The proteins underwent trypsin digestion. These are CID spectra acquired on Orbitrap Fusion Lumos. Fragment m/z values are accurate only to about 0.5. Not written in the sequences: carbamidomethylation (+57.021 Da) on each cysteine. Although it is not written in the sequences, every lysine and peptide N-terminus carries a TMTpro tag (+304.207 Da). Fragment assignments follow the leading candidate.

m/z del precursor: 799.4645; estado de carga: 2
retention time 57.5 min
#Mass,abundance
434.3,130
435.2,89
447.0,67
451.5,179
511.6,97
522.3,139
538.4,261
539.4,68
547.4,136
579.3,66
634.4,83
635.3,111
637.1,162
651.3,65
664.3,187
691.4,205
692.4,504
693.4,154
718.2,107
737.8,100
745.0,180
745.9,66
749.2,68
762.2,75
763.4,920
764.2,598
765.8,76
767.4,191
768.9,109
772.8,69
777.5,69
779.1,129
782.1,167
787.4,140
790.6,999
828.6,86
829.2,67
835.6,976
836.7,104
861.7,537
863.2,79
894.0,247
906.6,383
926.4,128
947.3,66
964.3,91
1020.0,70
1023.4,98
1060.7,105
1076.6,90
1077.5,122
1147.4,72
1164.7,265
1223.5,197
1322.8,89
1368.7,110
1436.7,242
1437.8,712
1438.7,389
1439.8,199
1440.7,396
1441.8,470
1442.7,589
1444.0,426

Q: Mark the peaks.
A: y_2 (538.4), y_5 (835.6), y_6 (906.6), y_8 (1076.6), b_2 (522.3), b_3 (579.3), b_4 (692.4), b_5 (763.4), b_8 (1060.7), y_1-NH3 (434.3), y_3-NH3 (634.4), parent-H2O++ (790.6), y_2 isotope (539.4), b_4 isotope (693.4), y_5 isotope (836.7)

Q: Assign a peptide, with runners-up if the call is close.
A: GCGLAPSLSK
Chance of being right: 99%
Alternative assignments: none in contention

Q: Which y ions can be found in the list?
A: y2, y5, y6 and y8.

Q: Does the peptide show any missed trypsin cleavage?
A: No site was missed.